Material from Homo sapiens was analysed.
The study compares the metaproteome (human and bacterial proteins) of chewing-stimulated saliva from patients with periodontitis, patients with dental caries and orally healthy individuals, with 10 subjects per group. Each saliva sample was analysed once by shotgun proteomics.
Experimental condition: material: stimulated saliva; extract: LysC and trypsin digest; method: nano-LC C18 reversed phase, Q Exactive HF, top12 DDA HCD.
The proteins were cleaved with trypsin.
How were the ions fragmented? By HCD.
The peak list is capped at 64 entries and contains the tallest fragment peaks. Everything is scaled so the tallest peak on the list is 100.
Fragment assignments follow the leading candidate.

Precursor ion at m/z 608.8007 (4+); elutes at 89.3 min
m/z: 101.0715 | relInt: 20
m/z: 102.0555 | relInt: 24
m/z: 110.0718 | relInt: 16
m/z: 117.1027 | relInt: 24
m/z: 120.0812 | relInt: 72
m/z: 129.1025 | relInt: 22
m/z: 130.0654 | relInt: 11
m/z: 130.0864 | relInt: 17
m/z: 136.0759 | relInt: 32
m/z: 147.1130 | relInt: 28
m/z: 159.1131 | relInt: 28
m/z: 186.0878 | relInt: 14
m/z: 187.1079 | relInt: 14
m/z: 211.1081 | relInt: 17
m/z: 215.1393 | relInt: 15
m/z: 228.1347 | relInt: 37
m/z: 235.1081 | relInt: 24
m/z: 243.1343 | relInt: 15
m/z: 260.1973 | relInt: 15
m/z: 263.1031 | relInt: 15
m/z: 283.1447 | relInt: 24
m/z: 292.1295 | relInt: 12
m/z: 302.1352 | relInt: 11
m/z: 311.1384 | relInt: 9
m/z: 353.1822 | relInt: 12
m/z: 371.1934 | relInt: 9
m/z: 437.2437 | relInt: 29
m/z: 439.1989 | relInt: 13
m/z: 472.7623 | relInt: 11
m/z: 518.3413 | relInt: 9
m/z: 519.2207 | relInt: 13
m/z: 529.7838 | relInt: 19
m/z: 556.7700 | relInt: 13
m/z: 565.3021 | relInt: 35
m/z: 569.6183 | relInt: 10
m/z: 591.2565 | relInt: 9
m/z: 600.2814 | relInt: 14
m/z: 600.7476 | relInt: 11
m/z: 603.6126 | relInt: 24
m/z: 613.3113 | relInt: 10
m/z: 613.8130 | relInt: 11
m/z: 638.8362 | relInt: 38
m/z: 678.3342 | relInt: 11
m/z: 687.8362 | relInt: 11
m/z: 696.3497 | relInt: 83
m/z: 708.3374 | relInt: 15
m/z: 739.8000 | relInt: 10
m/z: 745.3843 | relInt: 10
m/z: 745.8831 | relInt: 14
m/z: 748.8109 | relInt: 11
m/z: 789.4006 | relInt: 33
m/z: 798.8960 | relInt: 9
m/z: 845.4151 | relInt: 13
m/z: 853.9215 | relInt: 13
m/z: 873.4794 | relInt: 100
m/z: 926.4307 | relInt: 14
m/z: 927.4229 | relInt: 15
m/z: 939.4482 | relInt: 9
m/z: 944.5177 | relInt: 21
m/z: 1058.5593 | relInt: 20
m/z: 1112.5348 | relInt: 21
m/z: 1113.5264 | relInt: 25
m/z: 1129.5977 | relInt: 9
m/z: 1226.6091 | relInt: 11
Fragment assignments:
ion	m/z
y(1) +K	147.1130
y(4) +SRK	518.3413
y(7) +PEE	873.4794
y(7)^2	437.2437
y(8) +A	944.5177
y(8)^2	472.7623
y(9) +N	1058.5593
y(9)^2	529.7838
y(10) +A	1129.5977
y(10)^2	565.3021
y(11)^2 +F	638.8362
y(12)^2 +D	696.3497
y(13)^2 +V	745.8831
y(14)^2 +S	789.4006
y(15)^2 +E	853.9215
y(15)^3	569.6183
b(2) +FY	311.1384
b(3) +Q	439.1989
y(1)-18	129.1025
y(1)-17	130.0864
y(12)-17^2	687.8362
y(15)-17^2	845.4151
b(6)-18	708.3374
a(2)	283.1447
internal SV-28	159.1131
internal AN	186.0878
internal SV	187.1079
internal DF-28	235.1081
internal DF	263.1031
internal YQ	292.1295
internal SVD	302.1352
Imm-Q	101.0715
Imm-E	102.0555
Imm-F	120.0812
Imm-Y	136.0759
Putative IDs: {"FYQTSVESVDFANAPEESRKK": "99%"}
Monoisotopic mass: 2431.1656 Da | Backbone bonds with an ion: 13 of 20 | Source protein: Serpin B3 (SERPINB3, P29508)